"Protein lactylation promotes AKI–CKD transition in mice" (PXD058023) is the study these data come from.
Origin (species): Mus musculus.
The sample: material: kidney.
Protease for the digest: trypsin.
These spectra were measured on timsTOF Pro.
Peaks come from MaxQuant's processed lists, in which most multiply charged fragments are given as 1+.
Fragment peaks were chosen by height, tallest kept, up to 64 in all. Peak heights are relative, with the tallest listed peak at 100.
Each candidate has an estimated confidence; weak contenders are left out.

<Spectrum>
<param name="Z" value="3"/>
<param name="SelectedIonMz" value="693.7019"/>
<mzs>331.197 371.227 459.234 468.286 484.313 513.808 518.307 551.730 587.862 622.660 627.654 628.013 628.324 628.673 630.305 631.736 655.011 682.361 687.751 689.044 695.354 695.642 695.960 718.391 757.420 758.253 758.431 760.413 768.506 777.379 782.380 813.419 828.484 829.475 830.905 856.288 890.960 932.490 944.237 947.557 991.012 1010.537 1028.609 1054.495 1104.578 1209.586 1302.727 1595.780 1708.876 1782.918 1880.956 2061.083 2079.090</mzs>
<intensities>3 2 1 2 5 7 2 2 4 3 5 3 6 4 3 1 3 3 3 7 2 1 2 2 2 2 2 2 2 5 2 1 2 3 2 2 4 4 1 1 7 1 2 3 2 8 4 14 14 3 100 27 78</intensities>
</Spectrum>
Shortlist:
  VVTALC(cam)LLRFEFSPDPSK, 99%
Mods: carbamidomethylation on C6 | Elemental formula: C95H151N23O27S | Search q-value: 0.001 | Protein match: Cytochrome P450 4B1 (Cyp4b1, Q64462) | Protein positions: 465-482 | Species: Mus musculus | Residues whose order the peaks leave open: T3-A4, F10-E11, S13-D15, P16-K18
Identified fragments: {"331.197": "y3 +PSK", "630.305": "y6 +SPD", "777.379": "y7 +F", "1209.586": "y10 +RFE", "718.391": "y12^2+ +LL", "1595.780": "y13 +C(cam)", "1708.876": "y14 +L", "1880.956": "y16 +TA", "627.654": "y16^3+", "371.227": "b4", "484.313": "b5 +L", "757.420": "b7 +C(cam)L", "513.808": "b9^2+ +LR", "1302.727": "b11 +FE", "760.413": "b13-NH3^2+", "2079.090": "prec"}